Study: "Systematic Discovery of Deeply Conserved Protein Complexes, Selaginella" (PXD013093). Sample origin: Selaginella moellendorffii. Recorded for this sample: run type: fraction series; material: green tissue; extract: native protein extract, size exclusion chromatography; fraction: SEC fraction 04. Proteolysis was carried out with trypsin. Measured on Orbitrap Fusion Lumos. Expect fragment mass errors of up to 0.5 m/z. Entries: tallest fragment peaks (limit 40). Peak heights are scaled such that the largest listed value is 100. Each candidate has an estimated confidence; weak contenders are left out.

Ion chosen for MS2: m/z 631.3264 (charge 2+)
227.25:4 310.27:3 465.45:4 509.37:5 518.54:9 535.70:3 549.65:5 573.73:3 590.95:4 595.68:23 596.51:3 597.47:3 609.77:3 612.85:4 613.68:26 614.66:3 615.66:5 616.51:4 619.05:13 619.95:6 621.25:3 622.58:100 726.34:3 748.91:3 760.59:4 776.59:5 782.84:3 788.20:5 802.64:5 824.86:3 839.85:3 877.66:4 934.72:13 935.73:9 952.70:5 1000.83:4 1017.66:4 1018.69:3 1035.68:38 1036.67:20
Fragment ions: 310.27 is y2; 776.59 is y6; 877.66 is y7; 1035.68 is y9; 518.54 is y9++; 227.25 is b2; 952.70 is b9; 465.45 is y4-NH3; 1017.66 is y9-H2O; 615.66 is b6-H2O; 934.72 is y8 or b9-H2O; 622.58 is parent-H2O++; 1036.67 is y9 iso1
Best candidate: LLTGTFFGDYK [99%]
Elemental formula: C61H88N12O17; Theoretical neutral mass: 1260.6390 Da; Bonds covered: 4 of 10; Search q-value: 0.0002; Precursor neutral mass: 1260.638 Da